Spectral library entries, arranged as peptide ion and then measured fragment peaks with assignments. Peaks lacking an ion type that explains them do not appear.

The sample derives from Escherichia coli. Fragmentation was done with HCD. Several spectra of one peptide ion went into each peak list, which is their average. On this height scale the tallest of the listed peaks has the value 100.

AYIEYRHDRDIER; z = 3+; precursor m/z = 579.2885
136.0763 : 100 Imm-Y,
207.1137 : 70 a2,
175.1198 : 48 y1,
344.6921 : 32 y5^2+,
235.1086 : 30 b2,
742.8691 : 30 y11-NH3^2+,
417.2472 : 21 y3,
686.3260 : 19 y10-NH3^2+,
573.6187 : 15 parent-NH3^3+,
660.3111 : 14 b10^2+,
1048.4884 : 13 b8,
621.8025 : 12 y9-NH3^2+,
781.3766 : 10 b12^2+,
470.7338 : 9 y7^2+,
532.2730 : 9 y4,
751.3774 : 7 y11^2+,
824.4005 : 5 y12-NH3^2+,
501.2570 : 5 y11^3+,
253.0948 : 3 HD internal
Confidence: confident

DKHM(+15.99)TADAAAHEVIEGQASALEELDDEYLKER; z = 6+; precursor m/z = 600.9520
719.8378 : 100 y11^2+,
697.3115 : 96 b13^2+,
753.8481 : 91 b14^2+,
655.3163 : 87 y10^2+,
818.3591 : 78 b15^2+,
590.7933 : 61 y9^2+,
710.8297 : 56 y11-H2O^2+,
776.3842 : 54 y12^2+,
432.2569 : 53 y3,
102.0554 : 52 Imm-E,
186.0879 : 51 GQ internal,
1067.4962 : 49 y8,
465.2121 : 47 b13^3+,
564.9271 : 46 b16^3+,
855.4089 : 44 y14^2+,
647.7762 : 43 b12^2+,
846.8915 : 43 b16^2+,
545.3412 : 42 y4,
646.3121 : 39 y10-H2O^2+,
534.2534 : 38 y8^2+,
910.9148 : 37 b17^2+,
570.9354 : 37 y14^3+ 13C,
607.6098 : 36 b17^3+,
175.1193 : 35 y1,
545.9193 : 35 b15^3+,
708.4003 : 34 y5,
157.1335 : 31 AL-CO internal,
952.4651 : 30 y7,
101.0714 : 30 Imm-Q,
811.8932 : 29 y13^2+,
502.9087 : 29 b14^3+,
570.6022 : 28 y14^3+,
837.4463 : 27 y6,
432.1882 : 26 b12^3+,
1180.5637 : 25 y9,
136.0757 : 25 Imm-Y,
476.7383 : 24 y7^2+,
185.1282 : 23 AL internal,
809.8646 : 23 b15-NH3^2+
Confidence: confident

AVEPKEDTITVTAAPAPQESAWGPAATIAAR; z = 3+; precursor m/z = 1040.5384
1693.8700 : 100 y17,
827.4741 : 96 y9,
763.3922 : 71 y15^2+,
1525.7788 : 69 y15,
633.8331 : 47 b12-H2O^2+,
770.4549 : 44 y8,
847.4375 : 40 y17^2+,
1426.7446 : 36 b14,
1171.6228 : 33 y12,
355.1610 : 26 PQE internal,
983.5050 : 26 b9,
669.3516 : 22 b13-H2O^2+,
1300.6667 : 21 y13,
583.3094 : 17 b11-H2O^2+,
684.3570 : 17 PKEDTI internal,
1594.8363 : 16 b16,
1596.8203 : 15 y16,
533.7751 : 15 b10-H2O^2+,
1183.6219 : 14 b11,
542.7804 : 14 b10^2+,
882.9568 : 13 y18^2+,
642.8382 : 13 b12^2+,
531.3267 : 11 y5,
1355.7079 : 11 b13,
317.1935 : 11 y3,
1764.9073 : 11 y18,
300.1557 : 10 b3,
523.2507 : 10 PAPQE internal,
1408.7324 : 9 b14-H2O,
754.8834 : 9 y15-NH3^2+,
870.4222 : 8 b8,
442.1931 : 8 PQES internal,
1165.6101 : 7 b11-H2O,
1337.6953 : 6 b13-H2O,
602.3647 : 6 y6,
394.2090 : 6 PAPQ internal,
754.3865 : 6 y15-H2O^2+,
1284.6683 : 6 b12,
430.2780 : 6 y4,
246.1564 : 6 y2,
1266.6554 : 5 b12-H2O,
965.4942 : 5 b9-H2O,
769.3755 : 4 b7
Confidence: confident

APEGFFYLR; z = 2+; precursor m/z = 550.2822
120.0809 : 100 Imm-F,
175.1188 : 64 y1,
802.4239 : 63 y6,
141.1021 : 55 a2,
136.0757 : 51 Imm-Y,
931.4663 : 45 y7,
199.1076 : 41 PE-CO internal,
288.2021 : 36 y2,
169.0972 : 30 b2,
227.1022 : 28 PE internal,
598.3348 : 21 y4,
514.7633 : 16 y8^2+,
158.0924 : 15 y1-NH3,
451.2670 : 14 y3,
271.1766 : 13 y2-NH3,
284.1242 : 12 PEG internal,
745.4044 : 9 y5,
249.1605 : 9 YL-CO internal,
913.4556 : 9 y7-H2O,
352.1649 : 8 GFF internal,
277.1547 : 7 YL internal,
434.2402 : 7 y3-NH3,
187.0710 : 7 EG internal,
298.1400 : 6 b3,
280.1299 : 5 b3-H2O,
159.0769 : 5 EG-CO internal,
505.7588 : 5 y8-H2O^2+
Confidence: confident